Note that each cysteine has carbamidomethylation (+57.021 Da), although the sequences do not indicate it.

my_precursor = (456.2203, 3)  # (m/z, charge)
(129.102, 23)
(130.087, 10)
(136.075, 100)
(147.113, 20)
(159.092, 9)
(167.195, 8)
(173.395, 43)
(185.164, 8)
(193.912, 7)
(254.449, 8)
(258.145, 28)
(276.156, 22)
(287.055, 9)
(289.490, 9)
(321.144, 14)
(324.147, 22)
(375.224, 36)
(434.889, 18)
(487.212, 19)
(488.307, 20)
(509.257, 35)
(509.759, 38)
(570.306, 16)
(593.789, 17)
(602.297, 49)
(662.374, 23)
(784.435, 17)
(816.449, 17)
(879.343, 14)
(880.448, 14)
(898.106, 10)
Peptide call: YWHAM(ox)SSIVEK
Posterior probability: 99%
Alternative assignments: none close
Molecular formula: C62H91N15O18S
Calculated monoisotopic mass: 1365.6387 Da
Precursor error: +0.3 ppm
Bonds covered: 8 of 10
Source protein: Type I phosphodiesterase / nucleotide pyrophosphatase (FEAC_21070, A0A0D8FS77)
Species: Ferrimicrobium acidiphilum
Precursor neutral mass: 1365.639 Da
Residues whose order the peaks leave open: A4-M5
Peak annotations:
m/z 129.102: y1-H2O
m/z 130.087: y1-NH3
m/z 136.075: Y immonium
m/z 147.113: y1
m/z 159.092: W immonium
m/z 258.145: y2-H2O
m/z 276.156: y2
m/z 324.147: int(WH)
m/z 375.224: y3
m/z 434.889: parent-CH4SO 3+
m/z 487.212: b3
m/z 488.307: y4
m/z 509.257: y9 2+
m/z 509.759: y9 2+ isotope
m/z 593.789: y10-NH3 2+
m/z 602.297: y10 2+
m/z 662.374: y6
m/z 816.449: y8-CH4SO
m/z 879.343: b7
m/z 880.448: y8

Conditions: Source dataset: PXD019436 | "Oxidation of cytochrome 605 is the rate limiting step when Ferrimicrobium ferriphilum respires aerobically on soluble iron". organism=Ferrimicrobium acidiphilum DSM 19497. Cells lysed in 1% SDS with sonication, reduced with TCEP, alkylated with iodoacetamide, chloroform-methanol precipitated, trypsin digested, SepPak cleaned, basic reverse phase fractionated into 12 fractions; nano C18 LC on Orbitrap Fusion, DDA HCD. Digestion enzyme: trypsin. Instrument = Orbitrap Fusion; fragmentation = HCD.